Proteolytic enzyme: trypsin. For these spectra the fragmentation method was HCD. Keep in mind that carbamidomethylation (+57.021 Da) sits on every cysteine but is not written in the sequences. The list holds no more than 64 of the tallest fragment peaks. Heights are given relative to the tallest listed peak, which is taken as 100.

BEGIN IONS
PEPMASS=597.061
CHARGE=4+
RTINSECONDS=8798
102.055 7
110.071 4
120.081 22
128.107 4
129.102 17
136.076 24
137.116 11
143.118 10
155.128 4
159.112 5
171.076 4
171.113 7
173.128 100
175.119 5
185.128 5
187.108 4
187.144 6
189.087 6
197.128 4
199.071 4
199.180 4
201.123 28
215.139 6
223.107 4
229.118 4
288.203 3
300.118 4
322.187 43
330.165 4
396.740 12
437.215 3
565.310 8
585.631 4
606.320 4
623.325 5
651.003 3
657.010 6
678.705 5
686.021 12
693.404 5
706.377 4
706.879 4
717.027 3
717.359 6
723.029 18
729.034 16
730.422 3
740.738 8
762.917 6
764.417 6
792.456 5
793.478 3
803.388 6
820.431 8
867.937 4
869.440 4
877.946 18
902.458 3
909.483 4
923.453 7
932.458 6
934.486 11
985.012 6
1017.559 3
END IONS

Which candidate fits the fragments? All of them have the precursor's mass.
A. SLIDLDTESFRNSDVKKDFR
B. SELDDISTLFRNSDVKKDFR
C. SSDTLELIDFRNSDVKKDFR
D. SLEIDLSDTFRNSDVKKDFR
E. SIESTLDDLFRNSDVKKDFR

Candidate E.

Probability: 99%
Labelled peaks:
  102.055 immonium E
  120.081 immonium F
  171.076 int(ST-H2O)
  173.128 a2
  175.119 y1
  187.144 int(TL-CO)
  189.087 int(ST)
  197.128 int(TL-H2O)
  201.123 b2
  215.139 int(TL)
  229.118 int(LD)
  322.187 y2
  330.165 b3
  396.740 y6²⁺
  437.215 y3
  565.310 y4
  585.631 y14³⁺
  623.325 y15³⁺
  657.010 y16³⁺
  686.021 y17³⁺
  693.404 y5
  706.377 y11²⁺
  706.879 y11²⁺ iso1
  729.034 y18³⁺
  762.917 y12²⁺
  820.431 y13²⁺
  877.946 y14²⁺
  934.486 y15²⁺
  985.012 y16²⁺